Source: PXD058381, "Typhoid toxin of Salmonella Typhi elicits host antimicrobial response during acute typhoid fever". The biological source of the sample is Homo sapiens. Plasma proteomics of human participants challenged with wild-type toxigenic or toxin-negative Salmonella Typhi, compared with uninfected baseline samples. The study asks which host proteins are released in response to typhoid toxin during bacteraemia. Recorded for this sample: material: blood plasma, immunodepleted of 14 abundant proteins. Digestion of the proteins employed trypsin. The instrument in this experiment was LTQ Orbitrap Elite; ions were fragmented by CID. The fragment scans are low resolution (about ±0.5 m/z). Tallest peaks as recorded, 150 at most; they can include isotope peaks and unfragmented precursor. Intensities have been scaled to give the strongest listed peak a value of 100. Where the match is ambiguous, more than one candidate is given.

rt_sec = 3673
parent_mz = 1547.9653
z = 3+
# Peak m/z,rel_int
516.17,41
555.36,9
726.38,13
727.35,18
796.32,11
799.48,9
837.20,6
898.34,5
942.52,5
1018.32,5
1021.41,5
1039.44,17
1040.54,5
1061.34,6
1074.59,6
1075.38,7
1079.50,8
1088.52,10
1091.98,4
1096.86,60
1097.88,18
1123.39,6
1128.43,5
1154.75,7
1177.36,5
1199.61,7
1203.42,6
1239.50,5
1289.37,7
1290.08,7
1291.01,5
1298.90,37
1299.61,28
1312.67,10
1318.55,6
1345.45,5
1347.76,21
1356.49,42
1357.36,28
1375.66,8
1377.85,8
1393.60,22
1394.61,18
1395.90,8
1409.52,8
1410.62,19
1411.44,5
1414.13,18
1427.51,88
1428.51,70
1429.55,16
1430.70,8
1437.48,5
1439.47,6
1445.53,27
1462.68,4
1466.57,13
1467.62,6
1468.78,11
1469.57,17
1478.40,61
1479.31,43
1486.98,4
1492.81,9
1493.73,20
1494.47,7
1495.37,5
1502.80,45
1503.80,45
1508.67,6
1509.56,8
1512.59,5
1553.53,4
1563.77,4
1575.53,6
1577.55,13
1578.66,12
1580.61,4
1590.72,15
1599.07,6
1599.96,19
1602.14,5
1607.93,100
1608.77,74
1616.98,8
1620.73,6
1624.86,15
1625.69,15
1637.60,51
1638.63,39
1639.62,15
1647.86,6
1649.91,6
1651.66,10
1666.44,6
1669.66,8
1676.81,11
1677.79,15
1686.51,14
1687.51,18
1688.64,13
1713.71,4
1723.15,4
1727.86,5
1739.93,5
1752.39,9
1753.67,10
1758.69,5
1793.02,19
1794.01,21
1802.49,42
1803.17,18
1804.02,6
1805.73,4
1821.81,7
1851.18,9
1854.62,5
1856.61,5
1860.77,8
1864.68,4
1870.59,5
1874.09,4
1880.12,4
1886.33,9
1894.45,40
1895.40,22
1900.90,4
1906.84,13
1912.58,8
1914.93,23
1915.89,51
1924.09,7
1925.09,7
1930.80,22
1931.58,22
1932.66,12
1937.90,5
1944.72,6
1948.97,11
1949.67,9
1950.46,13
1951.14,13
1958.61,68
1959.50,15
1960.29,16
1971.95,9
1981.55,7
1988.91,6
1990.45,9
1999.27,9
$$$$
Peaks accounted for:
y5: 516.17
y7: 726.38
b7: 796.32
b9-H2O: 1021.41
b9: 1039.44
b9 isotope: 1040.54
y19^2: 1096.86
y20^2: 1154.75
b10: 1199.61
y22^2: 1298.90
b11: 1312.67
y23^2: 1356.49
b12-H2O: 1409.52
y24^2: 1414.13
b12: 1427.51
b12 isotope: 1428.51
b25^2: 1445.53
b13-H2O: 1466.57
b13-H2O isotope: 1467.62
y25^2: 1478.40
b26^2: 1502.80
y13: 1509.56
b14-H2O: 1553.53
y28^2: 1607.93
y14-H2O: 1620.73
b28^2: 1624.86
b15-NH3: 1669.66
b15: 1686.51
b15 isotope: 1687.51
y15: 1753.67
y31^2: 1802.49
b32^2: 1894.45
b17-H2O: 1912.58
b17: 1930.80
y17: 1937.90
b33-H2O^2: 1949.67
b33^2: 1958.61
Assignment: HLVC(+57.02)NGDQDC(+57.02)LDGSDEDDC(+57.02)EDVRAIDEDC(+57.02)SQ(+0.98)YEPIPGSQK
Assignment confidence: 75%
Alternatives: other (confidence 25%)